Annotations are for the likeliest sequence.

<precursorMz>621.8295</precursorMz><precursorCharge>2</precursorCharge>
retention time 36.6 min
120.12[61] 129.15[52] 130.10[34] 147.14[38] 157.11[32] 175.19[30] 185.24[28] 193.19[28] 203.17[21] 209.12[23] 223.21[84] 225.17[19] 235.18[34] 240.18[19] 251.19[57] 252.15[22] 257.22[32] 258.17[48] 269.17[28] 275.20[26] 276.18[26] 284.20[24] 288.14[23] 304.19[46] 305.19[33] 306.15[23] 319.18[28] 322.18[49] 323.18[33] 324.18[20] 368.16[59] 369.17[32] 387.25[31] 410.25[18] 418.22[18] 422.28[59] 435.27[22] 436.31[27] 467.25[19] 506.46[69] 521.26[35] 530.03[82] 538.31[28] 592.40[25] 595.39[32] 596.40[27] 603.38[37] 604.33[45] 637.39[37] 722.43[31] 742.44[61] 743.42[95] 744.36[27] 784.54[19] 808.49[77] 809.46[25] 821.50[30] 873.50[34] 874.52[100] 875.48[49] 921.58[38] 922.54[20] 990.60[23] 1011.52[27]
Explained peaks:
  147.14 y(1) +K
  275.20 y(2) +Q
  422.28 y(3) +F
  521.26 y(4) +V
  592.40 y(5) +A
  808.49 y(7) +TD
  921.58 y(8) +I
  530.03 y(9)²⁺ +H
  185.24 b(2) +SP
  322.18 b(3) +H
  435.27 b(4) +I
  722.43 b(7) +TDA
  821.50 b(8) +V
  129.15 y(1)-H2O
  257.22 y(2)-H2O
  304.19 b(3)-H2O
  418.22 b(4)-NH3
  157.11 a(2)
  120.12 immonium F
  809.46 y(7) isotope
  922.54 y(8) isotope
Candidate: SPHITDAVFQK, probability 99%
PTMs: none
Mass error: +3.2 ppm
Intensity explained: 35%
Neutral mass: 1241.644 Da
Residues whose order the peaks leave open: S1-P2, T5-D6

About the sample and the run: Sample from Trypanosoma brucei. Sample conditions: strain: procyclic form 29-13; material: mitochondrial extract; extract: streptavidin pulldown of biotinylated proteins; genotype: RESC8-TurboID, RESC14 RNAi. Digestion was done with trypsin. The instrument in this experiment was Orbitrap Fusion Lumos; ions were fragmented by HCD. Fragment tolerance: 0.5 m/z.